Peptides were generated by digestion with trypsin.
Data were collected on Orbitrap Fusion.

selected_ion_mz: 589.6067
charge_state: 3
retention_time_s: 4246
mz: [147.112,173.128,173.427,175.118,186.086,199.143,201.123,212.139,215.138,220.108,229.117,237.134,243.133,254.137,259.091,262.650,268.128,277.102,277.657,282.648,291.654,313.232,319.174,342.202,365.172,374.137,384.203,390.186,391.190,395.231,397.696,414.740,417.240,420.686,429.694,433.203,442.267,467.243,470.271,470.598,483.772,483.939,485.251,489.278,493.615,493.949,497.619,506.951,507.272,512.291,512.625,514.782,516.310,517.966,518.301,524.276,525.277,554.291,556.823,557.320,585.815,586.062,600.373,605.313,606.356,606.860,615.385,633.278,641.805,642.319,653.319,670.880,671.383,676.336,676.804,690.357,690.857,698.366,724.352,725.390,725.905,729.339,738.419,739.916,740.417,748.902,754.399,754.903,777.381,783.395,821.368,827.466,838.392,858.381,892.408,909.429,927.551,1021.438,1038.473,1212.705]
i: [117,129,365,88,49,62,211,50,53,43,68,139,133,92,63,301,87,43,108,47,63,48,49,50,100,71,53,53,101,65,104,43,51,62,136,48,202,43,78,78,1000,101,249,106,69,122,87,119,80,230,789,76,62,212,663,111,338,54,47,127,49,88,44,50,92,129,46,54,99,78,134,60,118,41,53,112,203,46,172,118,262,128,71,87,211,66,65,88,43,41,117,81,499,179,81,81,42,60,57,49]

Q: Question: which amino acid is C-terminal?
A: Lysine, i.e. K.

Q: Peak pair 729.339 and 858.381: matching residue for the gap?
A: The gap is 129.042, which matches glutamate (E), residue mass 129.043.

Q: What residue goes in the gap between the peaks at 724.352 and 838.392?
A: The interval measures 114.040 and matches asparagine (N), residue mass 114.043.

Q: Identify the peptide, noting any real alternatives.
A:
- VHFTPM[+15.9949]EANAEETFK: 0.99

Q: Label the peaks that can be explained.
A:
838.39,y7
485.25,b4
858.38,b7
724.35,y6
237.13,b2
429.69,b7(2+)
653.32,y5
243.13,b4(2+)
729.34,b6
147.11,y1
821.37,y7-17
524.28,y4
365.17,b6(2+)
892.41,y8-17
909.43,y8
374.14,int(PM[+15.9949]E)
395.23,y3
291.65,b5(2+)
420.69,b7-18(2+)
1021.44,y9-17
1038.47,y9
633.28,y11-17(2+)
384.20,b3
282.65,b5-18(2+)
467.24,b4-18

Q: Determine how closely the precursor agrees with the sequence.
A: The computed m/z is 589.6067; the error is therefore +0.1 ppm.

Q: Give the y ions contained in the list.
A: y1, y3, y4, y5, y6, y7, y8 and y9.

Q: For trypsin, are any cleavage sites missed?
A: None.

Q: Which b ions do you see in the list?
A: b2, b3, b4, b5, b6 and b7.